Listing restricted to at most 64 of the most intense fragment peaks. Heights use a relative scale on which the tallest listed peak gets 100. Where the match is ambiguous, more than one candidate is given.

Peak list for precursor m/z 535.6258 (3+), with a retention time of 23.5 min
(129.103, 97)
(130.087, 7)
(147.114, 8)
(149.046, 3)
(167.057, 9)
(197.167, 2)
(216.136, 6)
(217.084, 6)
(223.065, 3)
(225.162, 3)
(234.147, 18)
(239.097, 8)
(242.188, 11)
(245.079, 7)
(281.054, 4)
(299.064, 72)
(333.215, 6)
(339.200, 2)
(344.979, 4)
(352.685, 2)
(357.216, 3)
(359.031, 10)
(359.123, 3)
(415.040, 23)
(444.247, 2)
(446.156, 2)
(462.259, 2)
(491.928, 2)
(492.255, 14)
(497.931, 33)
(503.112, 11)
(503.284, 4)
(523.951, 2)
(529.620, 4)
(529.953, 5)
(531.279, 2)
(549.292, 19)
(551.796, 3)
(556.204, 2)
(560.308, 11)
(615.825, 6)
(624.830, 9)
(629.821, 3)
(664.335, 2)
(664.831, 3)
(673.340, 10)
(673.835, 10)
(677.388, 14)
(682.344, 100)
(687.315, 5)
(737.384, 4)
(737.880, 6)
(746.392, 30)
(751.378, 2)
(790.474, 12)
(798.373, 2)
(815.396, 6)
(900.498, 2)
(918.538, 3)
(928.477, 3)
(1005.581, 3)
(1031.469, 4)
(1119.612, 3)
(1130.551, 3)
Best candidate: LKDENSQLKSEVSK
Confidence: 99%
Close rivals: n/a
Modifications: none | Monoisotopic mass: 1603.8417 Da | Mass error: +8.6 ppm | Matched intensity: 71% | Bonds covered: 13 of 13 | Protein match: Hyaluronan mediated motility receptor (HMMR, O75330) | Residues: 644-657 | Protein's organism: Homo sapiens | Order not shown by the fragments: none
Fragment matches:
* 682.34 = y_12^2+
* 129.10 = y_1-H2O
* 497.93 = y_13^3+
* 746.39 = y_13^2+
* 549.29 = y_5
* 234.15 = y_2
* 677.39 = y_6
* 790.47 = y_7
* 560.31 = y_10^2+
* 242.19 = b_2
* 673.84 = y_12-NH3^2+
* 673.34 = y_12-H2O^2+
* 624.83 = y_11^2+
* 147.11 = y_1
* 130.09 = y_1-NH3
* 245.08 = int(DE)
* 333.22 = y_3
* 615.83 = y_11-H2O^2+
* 216.14 = y_2-H2O
* 815.40 = b_7
* 737.88 = y_13-NH3^2+
* 217.08 = int(SE)
* 529.95 = precursor-NH3^3+
* 503.28 = y_9^2+
* 737.38 = y_13-H2O^2+
* 529.62 = precursor-H2O^3+
* 225.16 = b_2-NH3
* 928.48 = b_8
* 359.12 = int(DEN)
* 357.22 = b_3
* 1119.61 = y_10
* 551.80 = y_10-NH3^2+
* 918.54 = y_8
* 462.26 = y_4
* 446.16 = int(DENS)
* 444.25 = y_4-H2O
* 531.28 = y_5-H2O
* 798.37 = b_7-NH3
* 339.20 = y_6^2+

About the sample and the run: The sample under study is from Homo sapiens. The digesting enzyme was trypsin. Ion dissociation was performed by HCD.